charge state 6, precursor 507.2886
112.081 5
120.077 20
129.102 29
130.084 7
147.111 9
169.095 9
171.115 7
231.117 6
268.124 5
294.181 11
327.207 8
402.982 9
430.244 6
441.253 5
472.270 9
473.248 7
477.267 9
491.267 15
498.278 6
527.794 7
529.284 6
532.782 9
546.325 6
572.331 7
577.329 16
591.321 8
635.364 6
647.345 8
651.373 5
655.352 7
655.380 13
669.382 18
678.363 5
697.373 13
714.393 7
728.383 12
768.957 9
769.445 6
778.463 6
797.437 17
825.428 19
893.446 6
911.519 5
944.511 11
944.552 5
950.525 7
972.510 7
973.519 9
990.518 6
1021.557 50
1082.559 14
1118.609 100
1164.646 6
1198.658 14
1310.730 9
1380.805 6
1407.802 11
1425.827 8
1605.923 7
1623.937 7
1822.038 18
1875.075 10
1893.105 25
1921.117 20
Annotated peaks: y1-H2O (129.102) | y1 (147.111) | b2 (171.115) | y2 (294.181) | b4 (441.253) | int(PAFR) (472.270) | b9++ (491.267) | b10-H2O++ (532.782) | y16+++ (577.329) | b11++ (591.321) | y6 (647.345) | b12++ (655.380) | b14++ (768.957) | b17++ (911.519) | y8 (950.525) | y9 (1021.557) | b10 (1082.559) | y10 (1118.609) | y22-NH3++ (1164.646) | b17 (1822.038) | a18 (1893.105) | b18 (1921.117)
Hits: {"VARNPRTGETVKVKPTSVPAFRPGAQFK": "near certain, 99%"}
Modified residues: none; Chemical formula: C136H224N42O37; Precursor mass error: -1.9 ppm; Intensity explained: 52%; Cleavages seen: 14 of 27; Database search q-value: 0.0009

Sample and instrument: Digestion: trypsin. The experiment used TripleTOF 5600 as its mass spectrometer.